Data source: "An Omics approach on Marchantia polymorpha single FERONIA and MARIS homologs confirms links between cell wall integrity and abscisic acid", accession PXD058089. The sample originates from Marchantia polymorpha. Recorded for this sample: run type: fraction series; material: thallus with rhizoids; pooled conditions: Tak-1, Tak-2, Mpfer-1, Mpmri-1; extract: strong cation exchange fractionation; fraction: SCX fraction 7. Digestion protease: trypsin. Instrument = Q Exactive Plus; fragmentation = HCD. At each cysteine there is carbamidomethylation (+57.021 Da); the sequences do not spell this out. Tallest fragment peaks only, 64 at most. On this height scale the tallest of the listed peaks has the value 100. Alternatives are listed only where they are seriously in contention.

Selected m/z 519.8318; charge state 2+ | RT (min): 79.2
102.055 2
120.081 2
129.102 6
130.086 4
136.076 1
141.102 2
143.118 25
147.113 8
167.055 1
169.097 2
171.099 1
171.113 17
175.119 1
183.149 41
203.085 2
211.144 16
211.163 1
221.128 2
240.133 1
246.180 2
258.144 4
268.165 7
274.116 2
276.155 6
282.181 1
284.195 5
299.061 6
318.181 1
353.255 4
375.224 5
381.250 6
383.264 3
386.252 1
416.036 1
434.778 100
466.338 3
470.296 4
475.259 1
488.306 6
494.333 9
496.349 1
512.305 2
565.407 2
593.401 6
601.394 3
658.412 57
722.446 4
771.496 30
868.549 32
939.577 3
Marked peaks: 147.113 is y1; 276.155 is y2; 375.224 is y3; 488.306 is y4; 601.394 is y5; 658.412 is y6; 771.496 is y7; 386.252 is y7^2; 868.549 is y8; 434.778 is y8^2; 939.577 is y9; 470.296 is y9^2; 171.113 is b2; 268.165 is b3; 381.250 is b4; 129.102 is y1-18; 130.086 is y1-17; 258.144 is y2-18; 143.118 is a2; 353.255 is a4; 141.102 is int. AP-28; 169.097 is int. AP; 183.149 is int. PL-28; 211.144 is int. PL; 282.181 is int. APL; 284.195 is int. LGL; 383.264 is int. GLLV; 494.333 is int. PLGLL; 593.401 is int. PLGLLV; 102.055 is immonium E
Best candidate: VAPLGLLVEK
Estimated probability: 99%
Modified residues: none; Chemical formula: C49H87N11O13; Calculated mass: 1037.6485 Da; Precursor mass error: +0.5 ppm; Bond coverage: 9 of 9; Protein: Sedoheptulose-1,7-bisphosphatase, chloroplastic (AXG93_868s1570, A0A176VK27); Location: 332-341; Neutral mass: 1037.649 Da; Cleavage: one end was not made by the enzyme; Residues whose order the peaks leave open: none